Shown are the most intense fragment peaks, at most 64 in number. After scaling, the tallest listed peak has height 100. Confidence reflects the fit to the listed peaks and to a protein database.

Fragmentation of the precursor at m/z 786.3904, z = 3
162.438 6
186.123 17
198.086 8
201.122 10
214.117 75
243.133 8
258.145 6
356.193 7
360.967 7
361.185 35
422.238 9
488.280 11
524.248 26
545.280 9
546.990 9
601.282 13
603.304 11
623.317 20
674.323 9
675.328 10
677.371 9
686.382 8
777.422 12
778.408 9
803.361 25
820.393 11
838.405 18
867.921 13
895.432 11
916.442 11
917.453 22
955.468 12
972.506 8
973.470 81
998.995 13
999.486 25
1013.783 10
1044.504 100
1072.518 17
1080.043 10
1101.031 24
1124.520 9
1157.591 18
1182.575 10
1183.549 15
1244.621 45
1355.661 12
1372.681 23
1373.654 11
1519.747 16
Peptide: (cam)-VGFYVNTFQSIAGLEENFHK, 90%
Modifications: carbamidomethylation on the N-terminus | Calculated monoisotopic mass: 2356.1488 Da | Error: +0.2 ppm | Intensity explained: 72% | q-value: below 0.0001 | Source protein: Myc box-dependent-interacting protein 1 (BIN1, O00499) | Protein positions: 235-254 | Protein's organism: Homo sapiens | Neutral mass: 2356.149 Da | Stretches of unproven order: N6-T7, N17-K20
Marked peaks:
162.438 6 unknown
186.123 17 a2
198.086 8 unknown
201.122 10 internal-SI
214.117 75 b2
243.133 8 internal-LE
258.145 6 unknown
356.193 7 unknown
360.967 7 unknown
361.185 35 b3
422.238 9 unknown
488.280 11 unknown
524.248 26 b4
545.280 9 y4
546.990 9 unknown
601.282 13 unknown
603.304 11 unknown
623.317 20 b5
674.323 9 y5
675.328 10 unknown
677.371 9 unknown
686.382 8 unknown
777.422 12 unknown
778.408 9 unknown
803.361 25 y6
820.393 11 b7-18
838.405 18 b7
867.921 13 y15^2+
895.432 11 unknown
916.442 11 y7
917.453 22 y16^2+
955.468 12 unknown
972.506 8 unknown
973.470 81 y8
998.995 13 y17^2+
999.486 25 unknown
1013.783 10 unknown
1044.504 100 y9
1072.518 17 y18^2+
1080.043 10 unknown
1101.031 24 y19^2+
1124.520 9 unknown
1157.591 18 y10
1182.575 10 unknown
1183.549 15 unknown
1244.621 45 y11
1355.661 12 y12-17
1372.681 23 y12
1373.654 11 unknown
1519.747 16 y13

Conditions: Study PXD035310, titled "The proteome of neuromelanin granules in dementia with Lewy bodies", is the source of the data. Sample: Homo sapiens. Enzymatic digestion was performed using trypsin. Acquisition details: instrument Orbitrap Fusion Lumos, fragmentation HCD.